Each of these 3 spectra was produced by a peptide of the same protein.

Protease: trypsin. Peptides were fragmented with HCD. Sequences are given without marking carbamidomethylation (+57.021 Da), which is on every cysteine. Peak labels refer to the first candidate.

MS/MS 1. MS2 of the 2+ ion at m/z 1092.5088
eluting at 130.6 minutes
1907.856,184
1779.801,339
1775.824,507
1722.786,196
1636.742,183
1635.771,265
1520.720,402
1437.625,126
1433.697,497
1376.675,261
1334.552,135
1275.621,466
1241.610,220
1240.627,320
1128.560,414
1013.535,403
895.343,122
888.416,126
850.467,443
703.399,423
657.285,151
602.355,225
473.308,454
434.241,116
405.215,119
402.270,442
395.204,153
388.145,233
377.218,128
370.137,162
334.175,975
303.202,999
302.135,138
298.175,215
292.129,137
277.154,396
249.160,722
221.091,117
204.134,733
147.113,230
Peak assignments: y1+ at 147.113, y2+ at 204.134, y3+ at 303.202, y4+ at 402.270, y5+ at 473.308, y6+ at 602.355, y7+ at 703.399, y8+ at 850.467, y9+ at 1013.535, y10+ at 1128.560, y11+ at 1275.621, y12+ at 1376.675, y13+ at 1433.697, y14+ at 1520.720, y15+ at 1635.771, y16+ at 1722.786, y17+ at 1779.801, y19+ at 1907.856, b2+ at 277.154, b3+ at 334.175, b4+ at 405.215, b13+ at 1334.552, a2+ at 249.160, a4+ at 377.218, internal YG at 221.091, internal YGA at 292.129, internal TEA at 302.135
Candidate: LYGAGSDSGTFDYFTEAVVGK
Assignment confidence: firm

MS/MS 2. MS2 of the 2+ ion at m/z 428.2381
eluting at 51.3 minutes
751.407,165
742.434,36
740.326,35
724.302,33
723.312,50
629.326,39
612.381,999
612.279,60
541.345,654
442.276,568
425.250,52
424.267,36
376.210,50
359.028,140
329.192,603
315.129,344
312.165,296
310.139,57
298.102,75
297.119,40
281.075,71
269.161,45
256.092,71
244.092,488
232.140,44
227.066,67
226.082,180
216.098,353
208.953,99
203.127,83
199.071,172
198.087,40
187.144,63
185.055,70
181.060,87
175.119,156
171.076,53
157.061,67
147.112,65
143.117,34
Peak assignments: y1+ at 175.119, y2+ at 232.140, y3+ at 329.192, y4+ at 442.276, y5+ at 541.345, y6+ at 612.381, b2+ at 244.092, b3+ at 315.129, y3-NH3+ at 312.165, y4-H2O+ at 424.267, y4-NH3+ at 425.250, b2-H2O+ at 226.082, b2-NH3+ at 227.066, b3-H2O+ at 297.119, b3-NH3+ at 298.102, a2+ at 216.098
Candidate: NEAVLPGR
Assignment confidence: firm

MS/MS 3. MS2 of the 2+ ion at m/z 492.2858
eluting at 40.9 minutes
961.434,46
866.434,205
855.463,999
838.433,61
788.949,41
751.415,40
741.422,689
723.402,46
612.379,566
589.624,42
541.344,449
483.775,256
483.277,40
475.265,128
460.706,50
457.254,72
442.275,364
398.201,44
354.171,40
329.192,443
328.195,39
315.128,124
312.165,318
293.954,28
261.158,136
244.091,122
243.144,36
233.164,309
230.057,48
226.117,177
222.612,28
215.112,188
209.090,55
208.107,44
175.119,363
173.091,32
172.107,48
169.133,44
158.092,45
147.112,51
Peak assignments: y1+ at 175.119, y3+ at 329.192, y4+ at 442.275, y5+ at 541.344, y6+ at 612.379, y7+ at 741.422, y8+ at 855.463, b2+ at 243.144, b6++ at 328.195, y1-NH3+ at 158.092, y2-NH3+ at 215.112, y3-NH3+ at 312.165, y8-NH3+ at 838.433, b2-NH3+ at 226.117, b3-H2O+ at 354.171, parent-H2O++ at 483.277, parent-NH3++ at 483.775, internal NE at 244.091, internal NEA at 315.128
Candidate: KNEAVLPGR
Assignment confidence: firm

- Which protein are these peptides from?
  Phosphate-binding protein (B9G79_10625, A0A1Z3N950, Bdellovibrio bacteriovorus).

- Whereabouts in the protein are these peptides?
  LYGAGSDSGTFDYFTEAVVGK (155-175), KNEAVLPGR (232-240), NEAVLPGR (233-240).

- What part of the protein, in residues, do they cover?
  30 of its 333 residues (9%).